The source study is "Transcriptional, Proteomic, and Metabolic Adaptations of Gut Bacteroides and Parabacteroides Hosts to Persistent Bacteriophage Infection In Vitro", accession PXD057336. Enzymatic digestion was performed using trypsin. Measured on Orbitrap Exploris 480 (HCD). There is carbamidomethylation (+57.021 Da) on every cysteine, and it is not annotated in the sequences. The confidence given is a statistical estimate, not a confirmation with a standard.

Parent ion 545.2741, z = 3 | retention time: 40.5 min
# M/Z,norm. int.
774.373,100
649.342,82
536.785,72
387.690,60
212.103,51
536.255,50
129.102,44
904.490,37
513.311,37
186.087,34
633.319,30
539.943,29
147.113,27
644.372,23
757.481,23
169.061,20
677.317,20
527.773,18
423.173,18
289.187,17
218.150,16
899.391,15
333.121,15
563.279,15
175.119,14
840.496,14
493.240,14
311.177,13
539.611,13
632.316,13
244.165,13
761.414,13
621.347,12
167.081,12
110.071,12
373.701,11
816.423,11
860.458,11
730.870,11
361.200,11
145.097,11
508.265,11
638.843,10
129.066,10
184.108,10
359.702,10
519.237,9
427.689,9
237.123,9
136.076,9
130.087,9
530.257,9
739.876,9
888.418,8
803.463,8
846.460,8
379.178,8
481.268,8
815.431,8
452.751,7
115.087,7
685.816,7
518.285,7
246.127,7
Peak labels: imm H (110.071), y1-18 (129.102), y1-17 (130.087), y1 (147.113), b7^2 (373.701), y7-17^2 (379.178), y7^2 (387.690), b4 (423.173), y9^2 (493.240), a5 (508.265), b5-17 (519.237), b5 (536.255), y5 (563.279), a6 (621.347), b6-17 (632.316), b6 (649.342), y6 (677.317), y7 (774.373), y8 (888.418)
Rank 1: NNHGLLPNPNNNTSK
P(correct): 0.99
Formula: C67H108N24O24
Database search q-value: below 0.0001
Order taken from the database: N1-G4, N11-S14
Probably mixed in: GQM(+15.99)LNQIAAK [z=2] - b2 (186.087), y2 (218.150), y3 (289.187), b3 (333.121), y6 (644.372), y8 (904.490)